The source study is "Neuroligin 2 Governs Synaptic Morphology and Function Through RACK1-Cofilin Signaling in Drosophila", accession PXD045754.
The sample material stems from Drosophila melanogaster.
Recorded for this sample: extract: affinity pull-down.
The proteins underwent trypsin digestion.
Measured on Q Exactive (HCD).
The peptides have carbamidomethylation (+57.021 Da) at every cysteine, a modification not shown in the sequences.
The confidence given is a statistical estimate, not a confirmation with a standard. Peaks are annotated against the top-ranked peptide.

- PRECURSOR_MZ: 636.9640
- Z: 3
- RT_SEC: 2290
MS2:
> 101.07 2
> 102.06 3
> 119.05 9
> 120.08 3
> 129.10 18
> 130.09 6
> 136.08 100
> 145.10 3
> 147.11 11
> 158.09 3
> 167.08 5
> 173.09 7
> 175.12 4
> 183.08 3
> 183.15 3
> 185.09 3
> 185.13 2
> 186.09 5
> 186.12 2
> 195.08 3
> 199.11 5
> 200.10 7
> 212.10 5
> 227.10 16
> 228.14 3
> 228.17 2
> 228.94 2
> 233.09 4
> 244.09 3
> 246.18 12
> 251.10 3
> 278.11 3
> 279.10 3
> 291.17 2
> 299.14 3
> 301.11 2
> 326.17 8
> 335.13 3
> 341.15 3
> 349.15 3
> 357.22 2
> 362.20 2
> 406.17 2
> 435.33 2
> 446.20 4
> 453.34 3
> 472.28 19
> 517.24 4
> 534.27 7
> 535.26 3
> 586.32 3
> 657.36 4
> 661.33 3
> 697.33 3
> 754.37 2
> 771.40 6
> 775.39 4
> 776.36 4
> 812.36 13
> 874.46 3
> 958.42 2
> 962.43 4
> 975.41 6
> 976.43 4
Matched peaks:
m/z 147.11: y1 +K
m/z 246.18: y2 +V
m/z 472.28: y4 +PE
m/z 586.32: y5 +N
m/z 657.36: y6 +A
m/z 771.40: y7 +N
m/z 186.12: b2 +KG
m/z 534.27: b5 +YNA
m/z 697.33: b6 +Y
m/z 812.36: b7 +D
m/z 129.10: y1-H2O
m/z 130.09: y1-NH3
m/z 228.17: y2-H2O
m/z 357.22: y3-H2O
m/z 446.20: b4-NH3
m/z 517.24: b5-NH3
m/z 158.09: internal NA-CO
m/z 186.09: internal NA
m/z 199.11: internal PE-CO
m/z 212.10: internal NP
m/z 227.10: internal PE
m/z 251.10: internal YD-CO
m/z 278.11: internal YN
m/z 279.10: internal YD
m/z 326.17: internal PEV
m/z 335.13: internal GYN
m/z 341.15: internal NPE
m/z 349.15: internal YNA
m/z 406.17: internal GYNA
m/z 102.06: Imm-E
m/z 136.08: Imm-Y
Hits: {"KGYNAYDYYNANPEVK": "99%"}
PTMs: none | Chemical formula: C87H121N21O28 | Cleavages seen: 10 of 15 | From protein: Glycogen phosphorylase (Glyp, Q9XTL9) | Location: 725-740 | Organism: Drosophila melanogaster | Measured neutral mass: 1907.870 Da | Order taken from the database: K1-G2, Y3-A5, P13-E14